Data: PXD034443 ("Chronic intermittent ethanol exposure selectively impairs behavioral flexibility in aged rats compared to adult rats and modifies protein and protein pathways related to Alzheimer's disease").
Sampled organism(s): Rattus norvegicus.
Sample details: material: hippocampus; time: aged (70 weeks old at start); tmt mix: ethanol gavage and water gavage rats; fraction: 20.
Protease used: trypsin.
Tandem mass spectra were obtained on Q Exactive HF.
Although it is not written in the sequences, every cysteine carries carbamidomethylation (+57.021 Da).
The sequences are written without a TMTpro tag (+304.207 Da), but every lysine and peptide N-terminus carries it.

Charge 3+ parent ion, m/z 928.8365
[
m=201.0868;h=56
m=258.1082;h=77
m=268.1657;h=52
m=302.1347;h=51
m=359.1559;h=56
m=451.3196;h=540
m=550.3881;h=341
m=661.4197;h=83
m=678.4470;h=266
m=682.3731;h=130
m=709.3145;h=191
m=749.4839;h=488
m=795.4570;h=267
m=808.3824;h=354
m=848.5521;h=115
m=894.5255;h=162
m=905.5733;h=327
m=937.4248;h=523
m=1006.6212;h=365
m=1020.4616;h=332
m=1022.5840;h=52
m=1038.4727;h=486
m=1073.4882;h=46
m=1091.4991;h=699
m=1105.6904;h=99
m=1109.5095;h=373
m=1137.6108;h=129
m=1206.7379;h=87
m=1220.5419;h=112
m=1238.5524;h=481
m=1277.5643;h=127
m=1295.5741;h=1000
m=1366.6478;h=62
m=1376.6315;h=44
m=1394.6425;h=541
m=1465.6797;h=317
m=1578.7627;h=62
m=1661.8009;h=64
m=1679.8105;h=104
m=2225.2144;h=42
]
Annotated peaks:
y1	451.3196
y2	550.3881
y3	678.4470
y4	749.4839
y5	848.5521
y6	905.5733
y7	1006.6212
y8	1105.6904
y9	1206.7379
b3	709.3145
b4	808.3824
b5	937.4248
b6	1038.4727
b7	1109.5095
b8	1238.5524
b9	1295.5741
b10	1394.6425
b11	1465.6797
b12	1578.7627
b13	1679.8105
y3-17	661.4197
b6-18	1020.4616
b7-18	1091.4991
b8-18	1220.5419
b9-18	1277.5643
b10-18	1376.6315
b13-18	1661.8009
a10	1366.6478
int AE	201.0868
int AEG	258.1082
int ETA	302.1347
int TAEG	359.1559
Assignment: CEDVETAEGVALTVTGVAQVK
Match confidence: confident
Mods: only the fixed ones
Share of listed intensity explained: 91%
Bond coverage: 18 of 20
From protein: Flotillin-2 (Flot2, Q9Z2S9)
Species: Rattus norvegicus
Observed mass: 2783.488 Da
Residues the ladder does not order: C1-D3